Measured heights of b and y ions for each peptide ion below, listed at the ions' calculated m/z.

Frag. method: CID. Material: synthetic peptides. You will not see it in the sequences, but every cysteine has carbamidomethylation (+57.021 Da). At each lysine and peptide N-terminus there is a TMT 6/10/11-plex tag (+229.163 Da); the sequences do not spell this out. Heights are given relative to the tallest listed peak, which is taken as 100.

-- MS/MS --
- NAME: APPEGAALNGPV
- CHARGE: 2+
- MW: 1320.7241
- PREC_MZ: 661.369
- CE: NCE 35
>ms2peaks
215.139	27 "y(2)"
272.160	29 "y(3)"
301.207	57 "b(1)"
386.203	29 "y(4)"
398.260	1 "b(2)"
495.313	14 "b(3)"
499.287	28 "y(5)"
570.325	22 "y(6)"
624.355	23 "b(4)"
641.362	18 "y(7)"
681.377	12 "b(5)"
698.383	7 "y(8)"
752.414	40 "b(6)"
823.451	100 "b(7)"
827.426	3 "y(9)"
936.535	77 "b(8)"
1021.531	48 "y(11)"
1050.578	49 "b(9)"
1107.600	45 "b(10)"

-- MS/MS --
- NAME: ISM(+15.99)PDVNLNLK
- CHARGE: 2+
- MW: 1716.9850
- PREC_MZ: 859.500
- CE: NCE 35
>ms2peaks
343.254	33 "b(1)"
376.276	28 "y(1)"
430.286	36 "b(2)"
489.360	17 "y(2)"
571.343	5 "y(8)^2"
577.322	26 "b(3)"
603.403	25 "y(3)"
716.487	18 "y(4)"
789.401	42 "b(5)"
830.530	34 "y(5)"
888.470	7 "b(6)"
929.598	98 "y(6)"
1002.513	7 "b(7)"
1044.625	4 "y(7)"
1115.597	7 "b(8)"
1141.678	100 "y(8)"
1229.640	8 "b(9)"
1288.713	6 "y(9)"
1342.724	10 "b(10)"
1375.745	23 "y(10)"

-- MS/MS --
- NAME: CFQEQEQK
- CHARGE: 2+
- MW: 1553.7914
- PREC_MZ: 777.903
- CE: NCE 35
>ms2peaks
376.276	74 "y(1)"
390.201	39 "b(1)"
504.334	84 "y(2)"
509.772	19 "y(6)^2"
537.269	74 "b(2)"
583.306	2 "y(7)^2"
633.377	72 "y(3)"
665.328	82 "b(3)"
761.435	100 "y(4)"
794.370	81 "b(4)"
890.478	79 "y(5)"
922.429	39 "b(5)"
1018.537	46 "y(6)"
1051.472	95 "b(6)"
1165.605	75 "y(7)"
1179.530	82 "b(7)"

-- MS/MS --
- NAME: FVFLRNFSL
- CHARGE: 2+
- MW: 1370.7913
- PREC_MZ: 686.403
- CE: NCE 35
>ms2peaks
377.239	67 "b(1)"
446.784	67 "b(5)^2"
448.753	11 "y(7)^2"
476.307	56 "b(2)"
503.805	50 "b(6)^2"
577.340	56 "b(7)^2"
620.856	83 "b(8)^2"
623.375	67 "b(3)"
636.346	17 "y(5)"
736.460	67 "b(4)"
749.430	22 "y(6)"
892.561	11 "b(5)"
896.499	78 "y(7)"
995.567	100 "y(8)"

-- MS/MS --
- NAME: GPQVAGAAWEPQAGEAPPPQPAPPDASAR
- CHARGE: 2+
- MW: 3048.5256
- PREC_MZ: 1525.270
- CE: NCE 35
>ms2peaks
512.303	3 "b(3)"
611.371	7 "b(4)"
682.409	9 "b(5)"
713.358	14 "y(7)"
739.430	6 "b(6)"
810.467	13 "b(7)"
881.504	33 "b(8)"
1067.583	15 "b(9)"
1106.559	8 "y(11)"
1196.626	64 "b(10)"
1203.612	18 "y(12)"
1300.664	100 "y(13)"
1371.702	22 "y(14)"
1421.737	5 "b(12)"
1492.775	10 "b(13)"
1500.744	1 "y(15)"
1549.796	3 "b(14)"
1557.766	7 "y(16)"
1628.803	5 "y(17)"
1678.839	21 "b(15)"
1749.876	63 "b(16)"
1846.929	7 "b(17)"
1853.914	46 "y(19)"
1943.981	1 "b(18)"
1982.957	9 "y(20)"

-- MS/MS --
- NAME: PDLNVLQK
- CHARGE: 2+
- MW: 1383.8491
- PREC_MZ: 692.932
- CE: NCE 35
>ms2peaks
376.276	20 "y(1)"
442.250	95 "b(2)"
504.334	20 "y(2)"
555.334	13 "b(3)"
617.418	35 "y(3)"
669.377	30 "b(4)"
716.487	17 "y(4)"
768.445	29 "b(5)"
830.530	30 "y(5)"
881.529	24 "b(6)"
943.614	100 "y(6)"
1009.588	20 "b(7)"
1058.641	7 "y(7)"

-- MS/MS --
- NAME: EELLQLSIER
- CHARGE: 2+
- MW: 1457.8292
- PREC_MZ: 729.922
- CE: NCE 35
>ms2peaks
304.162	5 "y(2)"
359.213	36 "b(1)"
417.246	6 "y(3)"
486.298	4 "y(8)^2"
488.255	80 "b(2)"
504.278	19 "y(4)"
601.339	87 "b(3)"
617.362	28 "y(5)"
714.424	77 "b(4)"
745.420	25 "y(6)"
842.482	100 "b(5)"
858.504	47 "y(7)"
955.566	43 "b(6)"
971.588	69 "y(8)"
1042.598	39 "b(7)"
1100.631	51 "y(9)"
1155.682	13 "b(8)"
1284.725	48 "b(9)"

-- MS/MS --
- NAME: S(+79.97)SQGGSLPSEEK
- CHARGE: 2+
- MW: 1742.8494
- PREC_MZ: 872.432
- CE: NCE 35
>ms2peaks
376.276	16 "y(1)"
397.169	10 "b(1)"
484.201	2 "b(2)"
505.318	15 "y(2)"
612.259	8 "b(3)"
634.361	6 "y(3)"
669.281	7 "b(4)"
721.393	4 "y(4)"
726.302	7 "b(5)"
813.334	6 "b(6)"
818.446	100 "y(5)"
926.418	8 "b(7)"
931.530	16 "y(6)"
1018.562	9 "y(7)"
1075.583	11 "y(8)"
1132.605	22 "y(9)"
1239.546	3 "b(10)"
1260.663	3 "y(10)"
1347.695	19 "y(11)"
1368.588	8 "b(11)"

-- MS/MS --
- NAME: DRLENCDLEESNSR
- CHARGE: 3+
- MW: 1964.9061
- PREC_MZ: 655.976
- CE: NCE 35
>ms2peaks
251.153	4 "b(2)^2"
262.151	2 "y(2)"
307.695	1 "b(3)^2"
345.197	9 "b(1)"
372.216	13 "b(4)^2"
376.194	2 "y(3)"
429.238	7 "b(5)^2"
463.226	30 "y(4)"
501.298	3 "b(2)"
509.253	7 "b(6)^2"
566.766	100 "b(7)^2"
592.269	31 "y(5)"
612.251	3 "y(10)^2"
614.382	3 "b(3)"
623.308	25 "b(8)^2"
687.830	49 "b(9)^2"
721.311	23 "y(6)"
743.425	6 "b(4)"
752.351	45 "b(10)^2"
795.867	13 "b(11)^2"
811.365	14 "y(13)^2"
834.395	58 "y(7)"
852.888	17 "b(12)^2"
857.468	1 "b(5)"
896.404	13 "b(13)^2"
949.422	10 "y(8)"
1109.453	3 "y(9)"
1132.525	3 "b(7)"
1223.496	4 "y(10)"
1465.622	1 "y(12)"

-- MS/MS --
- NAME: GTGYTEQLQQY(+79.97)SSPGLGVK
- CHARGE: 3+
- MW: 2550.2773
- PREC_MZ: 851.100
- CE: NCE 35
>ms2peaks
376.276	34 "y(1)"
400.266	35 "y(6)^2"
443.782	4 "y(7)^2"
445.261	1 "b(3)"
475.344	11 "y(2)"
487.298	2 "y(8)^2"
532.366	54 "y(3)"
608.324	9 "b(4)"
608.812	3 "y(9)^2"
645.450	8 "y(4)"
672.842	15 "y(10)^2"
702.471	11 "y(5)"
709.372	7 "b(5)"
736.871	13 "y(11)^2"
793.413	8 "y(12)^2"
799.524	100 "y(6)"
838.414	36 "b(6)"
857.442	1 "y(13)^2"
886.556	16 "y(7)"
921.964	2 "y(14)^2"
966.473	18 "b(7)"
972.487	3 "y(15)^2"
973.588	19 "y(8)"
1054.019	1 "y(16)^2"
1079.557	36 "b(8)"
1082.530	1 "y(17)^2"
1207.616	28 "b(9)"
1216.618	4 "y(9)"
1335.674	6 "b(10)"
1344.676	2 "y(10)"
1578.704	3 "b(11)"
1665.736	3 "b(12)"
1752.768	19 "b(13)"